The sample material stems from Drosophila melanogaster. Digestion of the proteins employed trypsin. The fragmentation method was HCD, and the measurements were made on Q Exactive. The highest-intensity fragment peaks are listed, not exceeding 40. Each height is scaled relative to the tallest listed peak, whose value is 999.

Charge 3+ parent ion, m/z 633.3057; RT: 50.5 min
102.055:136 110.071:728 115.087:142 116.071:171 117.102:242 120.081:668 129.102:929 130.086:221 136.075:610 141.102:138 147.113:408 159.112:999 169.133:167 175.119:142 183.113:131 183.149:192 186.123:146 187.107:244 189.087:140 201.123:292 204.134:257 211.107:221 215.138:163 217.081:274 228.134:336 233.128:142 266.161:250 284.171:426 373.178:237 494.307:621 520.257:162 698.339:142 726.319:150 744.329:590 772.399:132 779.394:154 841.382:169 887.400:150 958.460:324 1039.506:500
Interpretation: ITNHYDPVADYDPIHK 99%
Modifications: none | Mass error: -2.8 ppm | Matched intensity: 48% | Backbone bonds with an ion: 8 of 15 | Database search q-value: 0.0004 | Measured neutral mass: 1896.895 Da | Residues whose order the peaks leave open: I1-T2, N3-D6, A9-D10, Y11-D12, P13-I14
Peak assignments: 147.113 (y1), 284.171 (y2), 494.307 (y4), 772.399 (y6), 958.460 (y8), 215.138 (b2), 744.329 (b6), 841.382 (b7), 129.102 (y1-18), 130.086 (y1-17), 266.161 (y2-18), 520.257 (y9-18(2+)), 726.319 (b6-18), 110.071 (H immonium), 136.075 (Y immonium)